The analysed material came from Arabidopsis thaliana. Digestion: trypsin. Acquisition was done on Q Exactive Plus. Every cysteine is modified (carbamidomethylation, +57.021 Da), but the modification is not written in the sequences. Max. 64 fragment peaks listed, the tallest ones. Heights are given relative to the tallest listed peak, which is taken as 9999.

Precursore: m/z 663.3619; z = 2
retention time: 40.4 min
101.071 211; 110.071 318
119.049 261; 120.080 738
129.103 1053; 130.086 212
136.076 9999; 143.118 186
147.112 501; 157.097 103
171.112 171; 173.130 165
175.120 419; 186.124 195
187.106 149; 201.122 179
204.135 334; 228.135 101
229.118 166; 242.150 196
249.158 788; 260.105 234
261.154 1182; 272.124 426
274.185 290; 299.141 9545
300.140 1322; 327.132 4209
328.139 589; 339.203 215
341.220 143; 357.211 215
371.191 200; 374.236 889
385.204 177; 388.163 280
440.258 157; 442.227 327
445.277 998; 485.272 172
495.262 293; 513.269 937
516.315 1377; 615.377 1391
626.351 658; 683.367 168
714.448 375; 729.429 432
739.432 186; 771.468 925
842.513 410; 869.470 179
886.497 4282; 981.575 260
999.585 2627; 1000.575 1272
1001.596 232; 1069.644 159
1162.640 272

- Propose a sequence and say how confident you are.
  YYLN(deam)GVVAAIGGK 99%

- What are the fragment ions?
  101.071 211 unknown; 110.071 318 unknown
119.049 261 unknown; 120.080 738 unknown
129.103 1053 y1-H2O; 130.086 212 y1-NH3
136.076 9999 imm Y; 143.118 186 VA-CO internal
147.112 501 y1; 157.097 103 GV internal
171.112 171 VA internal; 173.130 165 unknown
175.120 419 unknown; 186.124 195 y2-H2O
187.106 149 y2-NH3; 201.122 179 LN(deam)-CO internal
204.135 334 y2; 228.135 101 IGG internal
229.118 166 LN(deam) internal; 242.150 196 VAA internal
249.158 788 unknown; 260.105 234 unknown
261.154 1182 y3; 272.124 426 N(deam)GV internal
274.185 290 unknown; 299.141 9545 a2
300.140 1322 unknown; 327.132 4209 b2
328.139 589 unknown; 339.203 215 unknown
341.220 143 unknown; 357.211 215 y4-NH3
371.191 200 N(deam)GVV internal; 374.236 889 y4
385.204 177 LN(deam)GV internal; 388.163 280 unknown
440.258 157 unknown; 442.227 327 unknown
445.277 998 y5; 485.272 172 unknown
495.262 293 unknown; 513.269 937 unknown
516.315 1377 y6; 615.377 1391 y7
626.351 658 unknown; 683.367 168 unknown
714.448 375 y8; 729.429 432 unknown
739.432 186 unknown; 771.468 925 y9
842.513 410 unknown; 869.470 179 y10-NH3
886.497 4282 y10; 981.575 260 unknown
999.585 2627 y11; 1000.575 1272 unknown
1001.596 232 unknown; 1069.644 159 unknown
1162.640 272 y12

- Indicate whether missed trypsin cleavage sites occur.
  It has none.